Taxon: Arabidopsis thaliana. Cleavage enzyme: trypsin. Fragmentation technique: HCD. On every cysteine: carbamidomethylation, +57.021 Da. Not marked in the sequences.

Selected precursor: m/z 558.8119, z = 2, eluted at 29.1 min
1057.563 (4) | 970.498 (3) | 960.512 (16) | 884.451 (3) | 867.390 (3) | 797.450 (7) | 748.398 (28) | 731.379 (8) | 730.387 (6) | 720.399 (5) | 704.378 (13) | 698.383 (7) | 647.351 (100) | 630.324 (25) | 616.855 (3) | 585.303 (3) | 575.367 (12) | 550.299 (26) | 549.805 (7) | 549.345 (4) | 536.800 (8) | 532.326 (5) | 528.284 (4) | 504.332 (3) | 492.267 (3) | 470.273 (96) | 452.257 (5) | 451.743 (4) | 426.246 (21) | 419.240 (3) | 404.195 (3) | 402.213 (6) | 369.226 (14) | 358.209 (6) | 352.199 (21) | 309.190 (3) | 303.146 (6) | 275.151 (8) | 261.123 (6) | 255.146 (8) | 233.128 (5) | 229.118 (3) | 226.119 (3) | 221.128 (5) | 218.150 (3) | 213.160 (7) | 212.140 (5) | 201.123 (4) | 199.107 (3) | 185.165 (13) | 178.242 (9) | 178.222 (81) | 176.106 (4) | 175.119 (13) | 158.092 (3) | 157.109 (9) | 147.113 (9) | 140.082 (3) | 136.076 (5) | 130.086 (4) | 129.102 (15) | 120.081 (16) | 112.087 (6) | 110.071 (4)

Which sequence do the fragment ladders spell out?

With a charge of 2+, the precursor at m/z 558.8119 amounts to 1115.609 Da as a neutral molecule.

y series, C-terminal residue first, counted from water plus a proton (19.018):
y1 175.119: +156.101 = R
y3 369.226: +194.107 = a mass that would fit P + P
y4 470.273: +101.047 = T
y5 585.303: +115.030 = D
y6 698.383: +113.080 = L/I
y7 797.450: +99.067 = V
y8 960.512: +163.062 = Y
Intact peptide (MH+) less the final y ion: 156.10 = R

In the b series, reading runs from the N-terminus and begins at a proton (1.007):
b? 419.240: +418.233 = an unread stretch
b? 532.326: +113.086 = L/I
b? 647.351: +115.025 = D
b? 748.398: +101.047 = T
Step from the final b ion to the whole peptide (MH+ - H2O): 350.21 = an unread stretch

Result: RYVLDT<194.107>R, incomplete where a mass is shown. L = Leu or Ile.

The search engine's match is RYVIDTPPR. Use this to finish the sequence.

194.107 Da is PP, whose residues add up to 194.106.
The peptide's calculated mass is 1115.609 Da.

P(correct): 0.99
Annotation: y1 = 175.119 | y3 = 369.226 | y4 = 470.273 | y5 = 585.303 | y6 = 698.383 | y7 = 797.450 | y8 = 960.512 | b3 = 419.240 | b4 = 532.326 | b5 = 647.351 | b6 = 748.398 | y1-H2O = 157.109 | y1-NH3 = 158.092 | y2-NH3 = 255.146 | y3-NH3 = 352.199 | y4-H2O = 452.257 | b2-NH3 = 303.146 | b3-NH3 = 402.213 | b5-NH3 = 630.324 | b6-H2O = 730.387 | b6-NH3 = 731.379 | a4 = 504.332 | a6 = 720.399 | prec-H2O++ = 549.805 | prec-NH3++ = 550.299 | VI-CO internal = 185.165 | TP internal = 199.107 | ID-CO internal = 201.123 | VI internal = 213.160 | ID internal = 229.118 | imm(R-NH3) = 112.087 | imm(Y) = 136.076